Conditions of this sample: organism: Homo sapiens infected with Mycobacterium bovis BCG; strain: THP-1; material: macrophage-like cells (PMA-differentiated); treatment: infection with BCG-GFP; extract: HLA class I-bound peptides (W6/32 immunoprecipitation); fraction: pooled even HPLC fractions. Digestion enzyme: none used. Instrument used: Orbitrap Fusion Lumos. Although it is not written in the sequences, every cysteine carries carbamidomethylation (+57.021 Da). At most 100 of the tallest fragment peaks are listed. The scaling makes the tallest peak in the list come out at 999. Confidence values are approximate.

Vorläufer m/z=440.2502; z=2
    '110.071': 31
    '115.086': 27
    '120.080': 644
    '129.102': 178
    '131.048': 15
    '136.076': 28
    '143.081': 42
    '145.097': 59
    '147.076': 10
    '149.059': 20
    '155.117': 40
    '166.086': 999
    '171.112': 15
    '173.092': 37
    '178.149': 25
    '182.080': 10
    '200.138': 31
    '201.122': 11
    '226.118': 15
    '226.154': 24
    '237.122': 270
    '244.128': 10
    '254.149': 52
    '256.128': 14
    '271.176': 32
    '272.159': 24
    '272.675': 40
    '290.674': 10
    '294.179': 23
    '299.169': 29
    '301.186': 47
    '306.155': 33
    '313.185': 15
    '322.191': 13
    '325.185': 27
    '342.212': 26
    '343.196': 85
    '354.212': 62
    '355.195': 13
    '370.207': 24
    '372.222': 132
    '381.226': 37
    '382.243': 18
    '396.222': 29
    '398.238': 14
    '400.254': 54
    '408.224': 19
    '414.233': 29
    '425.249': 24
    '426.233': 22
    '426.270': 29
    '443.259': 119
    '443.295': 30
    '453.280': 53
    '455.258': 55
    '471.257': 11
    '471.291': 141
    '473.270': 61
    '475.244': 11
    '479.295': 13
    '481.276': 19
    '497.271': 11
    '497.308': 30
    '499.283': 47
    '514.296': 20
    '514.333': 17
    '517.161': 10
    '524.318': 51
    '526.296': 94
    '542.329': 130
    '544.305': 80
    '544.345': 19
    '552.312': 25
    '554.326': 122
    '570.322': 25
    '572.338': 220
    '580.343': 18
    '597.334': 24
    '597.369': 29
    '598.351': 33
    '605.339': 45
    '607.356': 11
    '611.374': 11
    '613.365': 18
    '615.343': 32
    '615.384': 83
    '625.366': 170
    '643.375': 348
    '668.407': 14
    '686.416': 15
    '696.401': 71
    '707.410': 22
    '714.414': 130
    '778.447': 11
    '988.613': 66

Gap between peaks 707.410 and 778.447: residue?
Observed difference: 71.037. Matching residue: alanine (A). Residue mass: 71.037.

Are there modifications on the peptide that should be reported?
No modifications to list.

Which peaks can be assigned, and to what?
115.086 [internal-AA-CO] | 120.080 [imm. F] | 143.081 [internal-AA] | 145.097 [a2] | 166.086 [y1] | 171.112 [internal-VA] | 173.092 [b2] | 200.138 [internal-AK] | 201.122 [internal-TV] | 237.122 [y2] | 254.149 [internal-ATV-H2O] | 271.176 [internal-AKA] | 272.159 [internal-ATV] | 301.186 [b3] | 313.185 [b7-H2O²⁺] | 322.191 [b7²⁺] | 343.196 [internal-ATVA] | 355.195 [b4-NH3] | 372.222 [b4] | 400.254 [internal-KATV] | 455.258 [b5-H2O] | 473.270 [b5] | 544.345 [a6] | 554.326 [b6-H2O] | 572.338 [b6] | 615.384 [a7] | 625.366 [b7-H2O] | 643.375 [b7] | 686.416 [a8] | 696.401 [b8-H2O] | 707.410 [y7] | 714.414 [b8] | 778.447 [y8]

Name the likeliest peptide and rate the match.
TAKATVAAF
Match probability: 99%

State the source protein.
Protein lin-7 homolog A (LIN7A, O14910, Homo sapiens), residues 89 to 97 (shared; other genes: 2).

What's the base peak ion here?
The ion observed at m/z 166.086 is y1. It represents the last residue (F), charge 1+.

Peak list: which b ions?
b2, b3, b4, b5, b6, b7 and b8.

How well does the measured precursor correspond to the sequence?
A theoretical m/z of 440.2504 puts the error at -0.4 ppm.